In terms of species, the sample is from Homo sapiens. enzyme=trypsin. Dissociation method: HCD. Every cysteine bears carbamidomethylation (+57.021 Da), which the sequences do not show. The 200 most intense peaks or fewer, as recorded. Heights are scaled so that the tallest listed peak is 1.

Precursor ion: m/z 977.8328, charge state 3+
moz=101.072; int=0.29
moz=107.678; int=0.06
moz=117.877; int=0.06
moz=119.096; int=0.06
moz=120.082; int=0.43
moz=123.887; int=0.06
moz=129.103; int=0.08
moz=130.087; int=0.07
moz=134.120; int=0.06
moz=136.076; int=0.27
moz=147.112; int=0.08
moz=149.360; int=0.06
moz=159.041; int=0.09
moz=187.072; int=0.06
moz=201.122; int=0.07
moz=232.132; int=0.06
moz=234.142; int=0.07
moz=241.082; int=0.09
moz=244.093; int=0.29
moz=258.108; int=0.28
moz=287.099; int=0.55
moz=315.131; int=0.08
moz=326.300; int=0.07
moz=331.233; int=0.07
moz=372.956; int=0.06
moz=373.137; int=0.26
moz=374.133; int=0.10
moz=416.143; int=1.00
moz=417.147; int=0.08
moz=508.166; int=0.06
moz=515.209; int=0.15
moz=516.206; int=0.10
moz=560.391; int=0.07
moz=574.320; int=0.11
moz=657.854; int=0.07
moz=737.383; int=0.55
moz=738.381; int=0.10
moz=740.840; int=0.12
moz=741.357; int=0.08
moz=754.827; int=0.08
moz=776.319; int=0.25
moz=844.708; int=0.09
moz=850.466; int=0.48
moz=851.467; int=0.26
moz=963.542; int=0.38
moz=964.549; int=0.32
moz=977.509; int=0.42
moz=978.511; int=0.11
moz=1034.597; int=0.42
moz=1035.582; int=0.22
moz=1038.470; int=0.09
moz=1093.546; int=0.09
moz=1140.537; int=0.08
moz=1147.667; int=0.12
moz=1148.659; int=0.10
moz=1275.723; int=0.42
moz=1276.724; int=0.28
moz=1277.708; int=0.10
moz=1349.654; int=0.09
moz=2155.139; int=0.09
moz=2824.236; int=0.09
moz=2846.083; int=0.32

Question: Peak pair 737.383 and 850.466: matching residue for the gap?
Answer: It works out to 113.083, which fits leucine or isoleucine (L/I) (residue mass 113.084).

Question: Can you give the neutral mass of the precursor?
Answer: Applying (m/z − 1.00728) × 3 yields 2930.477 Da.

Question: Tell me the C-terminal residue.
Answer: K, lysine.

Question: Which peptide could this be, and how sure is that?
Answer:
1. [Carbamyl]-DQEVNFQEYVTFLGALALIYNEALK [0.99]

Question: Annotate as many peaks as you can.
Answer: b3 416.143, y6 737.383, b2 287.099, y7 850.466, imm. F 120.082, y9 1034.597, y12 1275.723, y8 963.542, y8+i 964.549, int NE 244.093, imm. Q 101.072, y12+i 1276.724, int QE 258.108, imm. Y 136.076, y7+i 851.467, b6 776.319, b4 515.209, y10 1147.667, y5 574.320, y6+i 738.381, b1 159.041, y1 147.112, int NEA 315.131, b3+i 417.147, y1-H2O 129.103, int VT 201.122, y3 331.233, y1-NH3 130.087

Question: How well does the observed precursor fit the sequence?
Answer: Referenced to the computed m/z of 977.8307, the error is +2.2 ppm.

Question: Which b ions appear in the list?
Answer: b1, b2, b3, b4 and b6.

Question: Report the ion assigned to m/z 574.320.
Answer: That's y5 at m/z 574.320, in other words the last 5 residues (NEALK), charge 1+.